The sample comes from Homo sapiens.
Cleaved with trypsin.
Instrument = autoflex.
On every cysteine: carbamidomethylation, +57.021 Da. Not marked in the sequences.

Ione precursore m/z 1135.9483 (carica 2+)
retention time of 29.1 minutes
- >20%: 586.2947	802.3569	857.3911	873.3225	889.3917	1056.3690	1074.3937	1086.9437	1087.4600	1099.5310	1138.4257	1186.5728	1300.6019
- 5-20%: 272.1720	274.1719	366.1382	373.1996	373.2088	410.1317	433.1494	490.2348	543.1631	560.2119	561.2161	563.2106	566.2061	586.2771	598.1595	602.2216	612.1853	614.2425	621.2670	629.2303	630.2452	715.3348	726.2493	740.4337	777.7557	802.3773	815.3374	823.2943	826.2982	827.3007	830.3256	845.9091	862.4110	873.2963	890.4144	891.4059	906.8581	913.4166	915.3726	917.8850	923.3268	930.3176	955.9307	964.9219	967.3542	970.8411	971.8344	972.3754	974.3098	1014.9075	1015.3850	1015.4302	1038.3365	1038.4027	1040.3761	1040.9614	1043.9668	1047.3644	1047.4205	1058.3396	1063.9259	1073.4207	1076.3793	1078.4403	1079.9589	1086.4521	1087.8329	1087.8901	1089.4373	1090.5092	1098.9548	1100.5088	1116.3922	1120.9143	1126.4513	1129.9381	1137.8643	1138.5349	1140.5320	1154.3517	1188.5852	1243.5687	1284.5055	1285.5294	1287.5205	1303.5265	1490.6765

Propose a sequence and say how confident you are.
1. DESEVS[Phospho]DEGGSPISSEGQEPR, good
2. DES[Phospho]EVSDEGGSPISSEGQEPR, speculative
Same sequence; the site is what is uncertain.

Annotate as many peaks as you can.
m/z 1099.5310: y10
m/z 889.3917: y8
m/z 1086.9437: p-H3PO4^2+
m/z 586.2947: y5
m/z 1074.3937: b11-H3PO4
m/z 1186.5728: y11
m/z 873.3225: b8-H3PO4
m/z 1300.6019: y13
m/z 802.3773: y7
m/z 930.3176: b9-H3PO4
m/z 629.2303: b6-H3PO4
m/z 715.3348: y6
m/z 560.2119: b5
m/z 272.1720: y2
m/z 1243.5687: y12
m/z 964.9219: y19-H3PO4^2+
m/z 1154.3517: b11-H2O
m/z 1078.4403: y20^2+
m/z 1284.5055: b13-H3PO4